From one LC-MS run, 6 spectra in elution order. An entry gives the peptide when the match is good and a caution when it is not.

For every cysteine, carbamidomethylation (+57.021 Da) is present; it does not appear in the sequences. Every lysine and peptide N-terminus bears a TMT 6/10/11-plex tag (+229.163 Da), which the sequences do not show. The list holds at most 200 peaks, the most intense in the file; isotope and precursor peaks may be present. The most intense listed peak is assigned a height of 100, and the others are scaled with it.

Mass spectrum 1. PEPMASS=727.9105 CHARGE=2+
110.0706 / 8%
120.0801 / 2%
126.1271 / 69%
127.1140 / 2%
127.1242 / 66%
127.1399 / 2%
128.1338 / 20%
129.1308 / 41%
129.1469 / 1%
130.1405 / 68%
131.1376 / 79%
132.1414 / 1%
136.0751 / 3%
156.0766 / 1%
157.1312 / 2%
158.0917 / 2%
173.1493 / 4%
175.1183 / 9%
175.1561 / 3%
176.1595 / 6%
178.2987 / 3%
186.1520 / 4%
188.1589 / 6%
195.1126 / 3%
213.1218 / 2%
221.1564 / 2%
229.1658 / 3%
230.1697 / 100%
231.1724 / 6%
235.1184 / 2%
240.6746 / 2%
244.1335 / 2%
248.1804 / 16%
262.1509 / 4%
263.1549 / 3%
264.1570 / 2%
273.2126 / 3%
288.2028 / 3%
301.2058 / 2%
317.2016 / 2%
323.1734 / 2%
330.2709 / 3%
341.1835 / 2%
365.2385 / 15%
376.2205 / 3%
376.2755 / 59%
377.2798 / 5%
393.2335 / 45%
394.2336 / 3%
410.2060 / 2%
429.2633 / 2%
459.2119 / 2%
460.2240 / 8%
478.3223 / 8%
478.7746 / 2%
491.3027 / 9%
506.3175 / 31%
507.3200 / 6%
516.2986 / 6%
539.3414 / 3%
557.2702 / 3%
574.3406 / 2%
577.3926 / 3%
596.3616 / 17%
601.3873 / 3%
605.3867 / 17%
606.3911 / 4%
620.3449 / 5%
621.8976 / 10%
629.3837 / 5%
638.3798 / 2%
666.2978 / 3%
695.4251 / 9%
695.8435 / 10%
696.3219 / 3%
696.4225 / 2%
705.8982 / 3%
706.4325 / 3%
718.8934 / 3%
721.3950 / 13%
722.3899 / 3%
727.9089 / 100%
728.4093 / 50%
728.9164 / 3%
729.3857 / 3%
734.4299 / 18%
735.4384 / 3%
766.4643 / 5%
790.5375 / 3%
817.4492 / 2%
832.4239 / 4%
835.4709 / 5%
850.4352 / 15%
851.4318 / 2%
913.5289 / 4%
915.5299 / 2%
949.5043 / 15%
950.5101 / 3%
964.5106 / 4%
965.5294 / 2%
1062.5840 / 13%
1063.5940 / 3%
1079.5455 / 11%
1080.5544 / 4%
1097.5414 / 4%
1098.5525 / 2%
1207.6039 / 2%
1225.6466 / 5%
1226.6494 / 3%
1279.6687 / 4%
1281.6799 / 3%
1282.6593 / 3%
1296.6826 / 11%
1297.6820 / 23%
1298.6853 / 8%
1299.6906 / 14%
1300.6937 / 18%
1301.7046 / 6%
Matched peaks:
ion	m/z
y1	376.2755
y2	491.3027
y3	620.3449
y4	721.3950
y5	850.4352
y6	949.5043
y7	1062.5840
b1	393.2335
b2	506.3175
b3	605.3867
b4	734.4299
b5	835.4709
b6	964.5106
b7	1079.5455
y5-H2O	832.4239
a1	365.2385
a2	478.3223
a3	577.3926
a4	706.4325
p^2	727.9089
internal-VETE	459.2119
immonium Y	136.0751
tag ion	230.1697
reporter ion	126.1271
reporter ion	127.1242
reporter ion	127.1399
reporter ion	128.1338
reporter ion	129.1308
reporter ion	130.1405
reporter ion	131.1376
reporter ion+i	132.1414
tag ion+i	231.1724
y1+i	377.2798
b1+i	394.2336
b2+i	507.3200
b3+i	606.3911
p^2+i	728.4093
p^2+2i	728.9164
b4+i	735.4384
y5+i	851.4318
y6+i	950.5101
y7+i	1063.5940
b7+i	1080.5544
Sequence: YLVETEDK
Conf.: almost certain, 99%
Alternatives: -
PTMs: only the fixed ones; Chemical formula: C60[13C]8H109N11[15N]2O21

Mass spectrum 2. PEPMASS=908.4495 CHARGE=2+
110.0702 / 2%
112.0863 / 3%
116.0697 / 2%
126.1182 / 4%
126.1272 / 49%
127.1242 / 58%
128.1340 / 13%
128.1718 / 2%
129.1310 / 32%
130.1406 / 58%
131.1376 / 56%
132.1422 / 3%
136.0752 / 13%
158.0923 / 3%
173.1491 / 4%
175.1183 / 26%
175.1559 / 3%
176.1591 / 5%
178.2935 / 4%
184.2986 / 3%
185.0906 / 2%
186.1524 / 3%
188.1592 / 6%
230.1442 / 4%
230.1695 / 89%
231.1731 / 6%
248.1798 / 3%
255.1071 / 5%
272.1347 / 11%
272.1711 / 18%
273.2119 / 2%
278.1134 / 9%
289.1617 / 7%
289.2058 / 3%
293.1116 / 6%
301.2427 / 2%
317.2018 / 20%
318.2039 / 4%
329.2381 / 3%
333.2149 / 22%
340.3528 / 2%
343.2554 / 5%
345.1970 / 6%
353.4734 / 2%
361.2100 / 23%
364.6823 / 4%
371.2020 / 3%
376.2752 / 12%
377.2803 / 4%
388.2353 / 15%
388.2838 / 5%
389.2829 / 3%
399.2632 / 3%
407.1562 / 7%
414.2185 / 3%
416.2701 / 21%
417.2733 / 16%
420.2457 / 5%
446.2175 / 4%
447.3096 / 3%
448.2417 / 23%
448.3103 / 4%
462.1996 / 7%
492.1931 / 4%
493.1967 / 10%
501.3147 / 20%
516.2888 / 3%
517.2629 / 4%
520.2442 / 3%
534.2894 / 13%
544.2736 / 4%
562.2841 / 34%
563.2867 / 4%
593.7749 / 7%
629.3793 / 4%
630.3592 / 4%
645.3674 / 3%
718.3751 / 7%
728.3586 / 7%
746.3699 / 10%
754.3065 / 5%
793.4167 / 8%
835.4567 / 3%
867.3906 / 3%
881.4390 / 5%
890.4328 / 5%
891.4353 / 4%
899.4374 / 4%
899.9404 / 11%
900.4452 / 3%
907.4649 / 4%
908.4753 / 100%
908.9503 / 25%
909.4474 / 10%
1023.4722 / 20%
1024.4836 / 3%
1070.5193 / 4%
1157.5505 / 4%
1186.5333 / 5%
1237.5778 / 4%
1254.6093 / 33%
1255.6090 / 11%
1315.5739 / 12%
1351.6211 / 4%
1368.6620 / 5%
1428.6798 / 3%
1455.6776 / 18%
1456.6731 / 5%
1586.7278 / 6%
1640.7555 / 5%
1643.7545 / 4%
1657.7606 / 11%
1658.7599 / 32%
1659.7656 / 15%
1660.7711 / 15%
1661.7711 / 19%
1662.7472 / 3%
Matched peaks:
ion	m/z
y1	175.1183
y2	289.1617
y3	388.2353
y4	501.3147
y5	630.3592
y6	793.4167
y8	1070.5193
y9	1157.5505
y10	1254.6093
y11	1368.6620
y12	1455.6776
y12^2	728.3586
b1	361.2100
b2	448.2417
b3	562.2841
b5	746.3699
b7	1023.4722
b8	1186.5333
b9	1315.5739
b10	1428.6798
y1-NH3	158.0923
y2-NH3	272.1347
y3-NH3	371.2020
y7-NH3	890.4328
y10-NH3	1237.5778
y11-NH3	1351.6211
b3-H2O	544.2736
a1	333.2149
a2	420.2457
a3	534.2894
a5	718.3751
p-H2O^2	899.4374
p-NH3^2	899.9404
internal-PS	185.0906
internal-YN	278.1134
internal-YE	293.1116
internal-NYE	407.1562
internal-NPSY	462.1996
internal-PSYNYE	754.3065
immonium R-NH3	112.0863
immonium Y	136.0752
tag ion	230.1695
reporter ion	126.1182
reporter ion	126.1272
reporter ion	127.1242
reporter ion	128.1340
reporter ion	129.1310
reporter ion	130.1406
reporter ion	131.1376
reporter ion+i	132.1422
tag ion+i	231.1731
b3+i	563.2867
y7-NH3+i	891.4353
p-NH3^2+i	900.4452
b7+i	1024.4836
y10+i	1255.6090
y12+i	1456.6731
Sequence: MSNPSYNYEIVNR
Conf.: almost certain, 99%
Alternatives: -
PTMs: only the fixed ones; Chemical formula: C76[13C]4H123N20[15N]O25S

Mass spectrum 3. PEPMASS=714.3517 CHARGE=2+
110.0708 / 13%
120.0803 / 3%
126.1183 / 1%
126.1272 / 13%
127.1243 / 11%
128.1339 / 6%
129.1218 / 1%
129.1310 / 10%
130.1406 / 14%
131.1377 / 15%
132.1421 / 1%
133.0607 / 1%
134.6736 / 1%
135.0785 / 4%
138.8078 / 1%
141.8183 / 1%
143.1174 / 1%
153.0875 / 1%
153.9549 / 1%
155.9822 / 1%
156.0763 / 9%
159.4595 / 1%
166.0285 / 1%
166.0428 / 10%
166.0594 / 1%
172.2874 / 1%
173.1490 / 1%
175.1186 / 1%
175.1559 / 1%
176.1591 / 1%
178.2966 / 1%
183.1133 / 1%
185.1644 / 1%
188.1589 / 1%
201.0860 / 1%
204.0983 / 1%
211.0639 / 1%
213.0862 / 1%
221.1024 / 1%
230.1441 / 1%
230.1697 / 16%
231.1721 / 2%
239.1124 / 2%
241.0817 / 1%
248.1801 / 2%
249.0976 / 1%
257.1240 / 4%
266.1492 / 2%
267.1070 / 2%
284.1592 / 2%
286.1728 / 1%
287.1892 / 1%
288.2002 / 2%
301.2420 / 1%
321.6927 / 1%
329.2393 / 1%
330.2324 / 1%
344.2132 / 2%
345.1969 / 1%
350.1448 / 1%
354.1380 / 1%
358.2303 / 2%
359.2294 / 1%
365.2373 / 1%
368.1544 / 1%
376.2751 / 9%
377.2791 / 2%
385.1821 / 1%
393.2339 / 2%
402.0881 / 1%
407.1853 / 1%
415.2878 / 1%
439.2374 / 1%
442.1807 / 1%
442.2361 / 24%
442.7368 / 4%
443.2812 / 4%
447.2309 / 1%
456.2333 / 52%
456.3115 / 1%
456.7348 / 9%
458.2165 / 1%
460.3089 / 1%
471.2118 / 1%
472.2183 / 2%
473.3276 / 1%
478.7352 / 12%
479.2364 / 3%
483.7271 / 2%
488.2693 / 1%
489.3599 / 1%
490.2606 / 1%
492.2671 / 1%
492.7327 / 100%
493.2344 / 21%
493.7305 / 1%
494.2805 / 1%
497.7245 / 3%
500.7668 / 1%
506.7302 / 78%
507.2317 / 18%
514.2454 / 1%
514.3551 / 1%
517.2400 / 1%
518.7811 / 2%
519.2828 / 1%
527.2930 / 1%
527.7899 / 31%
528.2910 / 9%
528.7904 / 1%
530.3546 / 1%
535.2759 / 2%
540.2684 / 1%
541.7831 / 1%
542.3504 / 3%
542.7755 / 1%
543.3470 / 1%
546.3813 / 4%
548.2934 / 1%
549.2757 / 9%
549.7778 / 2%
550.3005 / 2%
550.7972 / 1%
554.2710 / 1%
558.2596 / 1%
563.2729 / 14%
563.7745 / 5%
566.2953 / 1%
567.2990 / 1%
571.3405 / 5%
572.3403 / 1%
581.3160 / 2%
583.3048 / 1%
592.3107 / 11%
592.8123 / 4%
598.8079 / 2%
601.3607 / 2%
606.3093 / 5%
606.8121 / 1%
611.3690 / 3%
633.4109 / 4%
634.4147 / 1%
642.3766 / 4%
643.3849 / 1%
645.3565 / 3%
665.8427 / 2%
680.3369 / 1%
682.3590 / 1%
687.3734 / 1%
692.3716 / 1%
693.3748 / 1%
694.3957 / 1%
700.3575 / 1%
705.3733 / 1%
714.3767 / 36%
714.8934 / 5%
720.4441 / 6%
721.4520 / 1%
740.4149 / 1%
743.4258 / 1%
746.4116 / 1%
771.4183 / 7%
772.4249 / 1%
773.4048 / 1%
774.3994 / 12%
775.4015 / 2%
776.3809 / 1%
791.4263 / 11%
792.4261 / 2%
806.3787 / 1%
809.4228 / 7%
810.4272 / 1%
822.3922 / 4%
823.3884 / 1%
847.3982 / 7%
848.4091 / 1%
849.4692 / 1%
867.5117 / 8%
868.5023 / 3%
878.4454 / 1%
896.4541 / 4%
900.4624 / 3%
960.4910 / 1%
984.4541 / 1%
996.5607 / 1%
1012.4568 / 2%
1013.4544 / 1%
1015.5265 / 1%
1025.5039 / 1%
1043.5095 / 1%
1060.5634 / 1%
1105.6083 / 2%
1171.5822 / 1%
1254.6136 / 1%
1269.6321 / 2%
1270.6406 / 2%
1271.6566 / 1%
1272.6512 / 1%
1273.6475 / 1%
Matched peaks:
ion	m/z
y1	156.0763
y2	257.1240
y3	385.1821
y7	847.3982
b1	393.2339
b2	494.2805
b3	581.3160
b4	694.3957
b5	809.4228
b6	896.4541
b8	1171.5822
y2-H2O	239.1124
y3-NH3	368.1544
y4-H2O	514.2454
b6-H2O	878.4454
b7-H2O	1025.5039
b9-H2O	1254.6136
a1	365.2373
immonium H	110.0708
immonium F	120.0803
tag ion	230.1697
reporter ion	126.1183
reporter ion	126.1272
reporter ion	127.1243
reporter ion	128.1339
reporter ion	129.1310
reporter ion	130.1406
reporter ion	131.1377
reporter ion+i	132.1421
tag ion+i	231.1721
b5+i	810.4272
y7+i	848.4091
Sequence: YTSLDSFQTH
Conf.: highly likely, 90%
Alternatives: -
PTMs: only the fixed ones; Chemical formula: C61[13C]4H95N14[15N]O21

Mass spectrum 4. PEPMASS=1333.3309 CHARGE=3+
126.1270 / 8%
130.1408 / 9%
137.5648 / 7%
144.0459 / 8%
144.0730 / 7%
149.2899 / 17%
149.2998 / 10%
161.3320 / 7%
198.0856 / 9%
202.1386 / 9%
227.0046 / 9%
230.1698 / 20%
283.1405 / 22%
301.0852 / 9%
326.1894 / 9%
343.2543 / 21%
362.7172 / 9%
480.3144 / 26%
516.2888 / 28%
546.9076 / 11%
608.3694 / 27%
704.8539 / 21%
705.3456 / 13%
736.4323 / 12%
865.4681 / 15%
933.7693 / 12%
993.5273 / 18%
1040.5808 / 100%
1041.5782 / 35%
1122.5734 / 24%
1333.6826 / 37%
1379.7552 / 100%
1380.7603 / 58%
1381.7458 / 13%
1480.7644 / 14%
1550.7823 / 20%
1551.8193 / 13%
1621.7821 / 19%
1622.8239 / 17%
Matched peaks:
ion	m/z
y5	516.2888
y10	1040.5808
y13	1379.7552
b1	343.2543
b2	480.3144
b3	608.3694
b4	736.4323
b5	865.4681
b6	993.5273
b7	1122.5734
b10^2	704.8539
b12	1550.7823
b13	1621.7821
internal-PAN	283.1405
tag ion	230.1698
reporter ion	126.1270
reporter ion	130.1408
y10+i	1041.5782
y13+i	1380.7603
Sequence: LHQQEQETQGAAAPANPEM(+15.99)DNLPLEPNSILGQVGR
Conf.: more likely than not, 80%
Alternatives: something unlisted (less likely, 20%)

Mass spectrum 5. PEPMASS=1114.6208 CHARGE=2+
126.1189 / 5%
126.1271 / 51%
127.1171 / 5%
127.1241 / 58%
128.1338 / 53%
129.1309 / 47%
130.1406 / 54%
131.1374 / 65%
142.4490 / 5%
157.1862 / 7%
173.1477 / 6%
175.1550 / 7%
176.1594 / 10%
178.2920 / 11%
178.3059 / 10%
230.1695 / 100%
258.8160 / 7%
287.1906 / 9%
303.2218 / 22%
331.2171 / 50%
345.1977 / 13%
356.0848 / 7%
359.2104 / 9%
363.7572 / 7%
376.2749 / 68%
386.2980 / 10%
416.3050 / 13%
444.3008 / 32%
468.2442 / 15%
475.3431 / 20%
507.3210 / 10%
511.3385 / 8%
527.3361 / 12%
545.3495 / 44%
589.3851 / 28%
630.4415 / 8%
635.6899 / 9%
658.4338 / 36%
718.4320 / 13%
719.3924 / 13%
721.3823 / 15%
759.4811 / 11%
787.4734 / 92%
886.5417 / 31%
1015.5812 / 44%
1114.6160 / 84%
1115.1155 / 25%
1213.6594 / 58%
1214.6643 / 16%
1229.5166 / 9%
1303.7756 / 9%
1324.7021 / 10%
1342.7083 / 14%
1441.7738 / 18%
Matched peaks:
ion	m/z
y1	376.2749
y2	475.3431
y3	589.3851
y4	718.4320
y9	1213.6594
y10	1342.7083
y11	1441.7738
y11^2	721.3823
b1	331.2171
b2	444.3008
b3	545.3495
b4	658.4338
b5	787.4734
b6	886.5417
b7	1015.5812
y10-H2O	1324.7021
b3-H2O	527.3361
a1	303.2218
a2	416.3050
a4	630.4415
a5	759.4811
p^2	1114.6160
tag ion	230.1695
reporter ion	126.1189
reporter ion	126.1271
reporter ion	127.1241
reporter ion	128.1338
reporter ion	129.1309
reporter ion	130.1406
reporter ion	131.1374
p^2+i	1115.1155
y9+i	1214.6643
Sequence: TITLEVEPS(-18.01)DTIENVK
Conf.: about even, 50%
Alternatives: TITLEVEPSD(-18.01)TIENVK (less likely, 30%); TITLEVEPSDT(-18.01)IENVK (less likely, 10%)
Too few site-determining ions to place the modification firmly.

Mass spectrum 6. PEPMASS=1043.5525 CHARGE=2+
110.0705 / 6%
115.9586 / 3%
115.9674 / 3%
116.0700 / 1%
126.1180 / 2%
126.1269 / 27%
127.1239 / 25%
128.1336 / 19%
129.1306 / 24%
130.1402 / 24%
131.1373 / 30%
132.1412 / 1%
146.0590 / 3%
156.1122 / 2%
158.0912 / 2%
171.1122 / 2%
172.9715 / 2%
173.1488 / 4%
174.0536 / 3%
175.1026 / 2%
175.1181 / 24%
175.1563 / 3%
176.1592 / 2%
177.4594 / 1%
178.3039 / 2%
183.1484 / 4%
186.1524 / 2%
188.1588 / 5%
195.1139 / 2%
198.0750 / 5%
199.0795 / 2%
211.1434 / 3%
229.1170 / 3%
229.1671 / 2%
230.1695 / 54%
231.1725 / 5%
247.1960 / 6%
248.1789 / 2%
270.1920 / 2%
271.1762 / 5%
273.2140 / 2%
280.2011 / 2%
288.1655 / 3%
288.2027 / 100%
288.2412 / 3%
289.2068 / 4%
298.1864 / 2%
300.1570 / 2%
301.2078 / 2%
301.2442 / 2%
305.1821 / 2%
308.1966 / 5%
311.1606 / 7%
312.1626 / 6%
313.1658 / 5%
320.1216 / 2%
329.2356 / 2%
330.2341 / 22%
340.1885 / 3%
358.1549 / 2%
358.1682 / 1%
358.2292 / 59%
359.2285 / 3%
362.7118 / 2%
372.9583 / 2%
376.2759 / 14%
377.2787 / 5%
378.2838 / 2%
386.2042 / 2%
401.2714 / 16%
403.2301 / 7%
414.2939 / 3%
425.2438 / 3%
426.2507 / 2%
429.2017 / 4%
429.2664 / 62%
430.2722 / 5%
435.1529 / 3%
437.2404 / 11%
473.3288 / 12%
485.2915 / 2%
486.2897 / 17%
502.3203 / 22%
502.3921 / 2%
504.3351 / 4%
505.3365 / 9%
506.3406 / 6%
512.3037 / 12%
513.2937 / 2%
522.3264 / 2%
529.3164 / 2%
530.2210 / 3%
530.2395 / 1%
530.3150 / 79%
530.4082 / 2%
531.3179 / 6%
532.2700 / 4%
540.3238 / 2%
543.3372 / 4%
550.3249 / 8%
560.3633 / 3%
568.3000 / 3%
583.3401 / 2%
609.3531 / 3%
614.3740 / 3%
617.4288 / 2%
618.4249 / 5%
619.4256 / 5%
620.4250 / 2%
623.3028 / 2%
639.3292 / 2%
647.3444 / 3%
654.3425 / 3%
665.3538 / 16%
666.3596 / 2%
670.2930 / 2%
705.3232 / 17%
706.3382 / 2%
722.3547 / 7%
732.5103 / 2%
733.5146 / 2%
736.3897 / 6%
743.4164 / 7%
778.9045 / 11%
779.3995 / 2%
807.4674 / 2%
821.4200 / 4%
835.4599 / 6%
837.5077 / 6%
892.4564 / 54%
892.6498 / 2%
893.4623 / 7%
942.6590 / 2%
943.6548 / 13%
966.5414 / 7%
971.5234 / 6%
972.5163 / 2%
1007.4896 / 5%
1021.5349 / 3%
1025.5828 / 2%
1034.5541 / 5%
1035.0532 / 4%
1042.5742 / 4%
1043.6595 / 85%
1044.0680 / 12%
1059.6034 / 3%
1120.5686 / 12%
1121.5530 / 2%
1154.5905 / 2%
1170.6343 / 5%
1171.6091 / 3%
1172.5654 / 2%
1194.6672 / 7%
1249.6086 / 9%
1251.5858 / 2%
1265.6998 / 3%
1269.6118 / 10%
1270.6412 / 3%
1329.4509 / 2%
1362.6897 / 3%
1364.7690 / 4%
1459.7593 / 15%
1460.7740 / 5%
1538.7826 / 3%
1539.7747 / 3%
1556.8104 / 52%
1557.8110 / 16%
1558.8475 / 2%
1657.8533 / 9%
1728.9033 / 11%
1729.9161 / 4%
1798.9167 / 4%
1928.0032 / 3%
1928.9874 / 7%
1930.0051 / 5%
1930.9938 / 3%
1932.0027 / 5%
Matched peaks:
ion	m/z
y1	175.1181
y2	288.2027
y3	403.2301
y4	532.2700
y5	722.3547
y6	821.4200
y7	892.4564
y8	1007.4896
y9	1120.5686
y10	1249.6086
y11	1362.6897
y12	1459.7593
y13	1556.8104
y13^2	778.9045
y14	1657.8533
y15	1728.9033
b1	358.2292
b2	429.2664
b3	530.3150
b6	837.5077
b7	966.5414
b9	1194.6672
b10	1265.6998
b11	1364.7690
b14	1798.9167
y1-NH3	158.0912
y2-H2O	270.1920
y2-NH3	271.1762
y3-NH3	386.2042
y5-NH3	705.3232
y13-H2O	1538.7826
b3-H2O	512.3037
b3-NH3	513.2937
b4-H2O	609.3531
a1	330.2341
a2	401.2714
a3	502.3203
p-H2O^2	1034.5541
internal-AV	171.1122
internal-PI-CO	183.1484
internal-PP	195.1139
internal-PI	211.1434
internal-LD	229.1170
internal-LDA	300.1570
internal-PPI	308.1966
internal-PIE	340.1885
internal-ELDA	429.2017
internal-W(+3.99)ED	435.1529
internal-PPIE	437.2404
internal-PPIEL	550.3249
internal-PIELD	568.3000
internal-PPIELD	665.3538
tag ion	230.1695
reporter ion	126.1180
reporter ion	126.1269
reporter ion	127.1239
reporter ion	128.1336
reporter ion	129.1306
reporter ion	130.1402
reporter ion	131.1373
reporter ion+i	132.1412
tag ion+i	231.1725
y2+i	289.2068
b2+i	430.2722
b3+i	531.3179
internal-PPIELD+i	666.3596
y13^2+i	779.3995
y7+i	893.4623
p-H2O^2+i	1035.0532
y12+i	1460.7740
y13-H2O+i	1539.7747
y13+i	1557.8110
y15+i	1729.9161
Sequence: QATPPIELDAVW(+3.99)EDIR
Conf.: highly likely, 90%
Alternatives: -
PTMs: oxidation to kynurenine on W12; Chemical formula: C90[13C]4H149N22[15N]O30

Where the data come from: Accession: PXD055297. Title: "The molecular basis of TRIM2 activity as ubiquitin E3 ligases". The study covers Homo sapiens and Mus musculus. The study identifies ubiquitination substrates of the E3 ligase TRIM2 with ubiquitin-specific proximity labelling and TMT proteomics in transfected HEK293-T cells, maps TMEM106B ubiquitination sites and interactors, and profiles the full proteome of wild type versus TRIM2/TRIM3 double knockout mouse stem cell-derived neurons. Sample conditions: method: TMT isobaric labelling, high pH reversed-phase fractionation, nanoLC-MS/MS DDA; fraction: fraction 10. The digestion used trypsin. Precursors were fragmented using HCD.